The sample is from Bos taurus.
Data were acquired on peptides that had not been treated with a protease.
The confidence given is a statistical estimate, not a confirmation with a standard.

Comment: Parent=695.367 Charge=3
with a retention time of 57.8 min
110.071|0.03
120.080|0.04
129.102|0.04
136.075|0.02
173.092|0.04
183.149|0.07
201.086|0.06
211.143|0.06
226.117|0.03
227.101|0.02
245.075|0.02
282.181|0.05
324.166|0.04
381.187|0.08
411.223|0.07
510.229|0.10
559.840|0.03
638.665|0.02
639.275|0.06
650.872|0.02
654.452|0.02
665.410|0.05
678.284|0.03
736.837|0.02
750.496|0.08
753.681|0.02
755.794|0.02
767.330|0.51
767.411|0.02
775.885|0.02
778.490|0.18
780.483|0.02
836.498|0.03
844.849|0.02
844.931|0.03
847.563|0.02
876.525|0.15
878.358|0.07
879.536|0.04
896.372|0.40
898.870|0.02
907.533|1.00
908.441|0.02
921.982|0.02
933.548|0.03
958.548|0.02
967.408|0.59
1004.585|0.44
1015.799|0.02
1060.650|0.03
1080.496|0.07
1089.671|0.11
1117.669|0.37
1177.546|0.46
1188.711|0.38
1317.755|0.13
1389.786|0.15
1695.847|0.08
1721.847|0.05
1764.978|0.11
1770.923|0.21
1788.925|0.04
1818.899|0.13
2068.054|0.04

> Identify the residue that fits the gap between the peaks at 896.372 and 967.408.
Observed 71.036, residue mass 71.037, matched to alanine (A).

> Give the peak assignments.
y3 +PHA: 324.166
y4 +G: 381.187
y5 +E: 510.229
y6 +E: 639.275
y8 +AG: 767.330
y9 +E: 896.372
y10 +A: 967.408
y11 +L: 1080.496
y12 +P: 1177.546
y16(2+): 844.931
b3 +AGP: 226.117
b7: 665.410
b8 +I: 778.490
b9 +E: 907.533
b10 +P: 1004.585
b11 +L: 1117.669
b12 +A: 1188.711
b13 +E: 1317.755
y7-H2O: 678.284
y9-H2O: 878.358
a8: 750.496
a9: 879.536
a11: 1089.671
int AE-CO: 173.092
int PL-CO: 183.149
int AE: 201.086
int PL: 211.143
int EP: 227.101
int PLA: 282.181
int EPLA: 411.223
imm. H: 110.071

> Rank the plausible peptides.
1) AGPAVRLIEPLAEAGEEGPHA | 0.99

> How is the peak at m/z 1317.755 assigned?
m/z 1317.755 is assigned as b13, that is, the first 13 residues (AGPAVRLIEPLAE), charge 1+.

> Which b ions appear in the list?
b3, b7, b8, b9, b10, b11, b12 and b13.

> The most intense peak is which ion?
The peak at m/z 907.533 comes from b9, that is, the first 9 residues (AGPAVRLIE), charge 1+.

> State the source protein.
ADAM metallopeptidase domain 8 (ADAM8, A0ABI0P7C7), residues 221 to 241.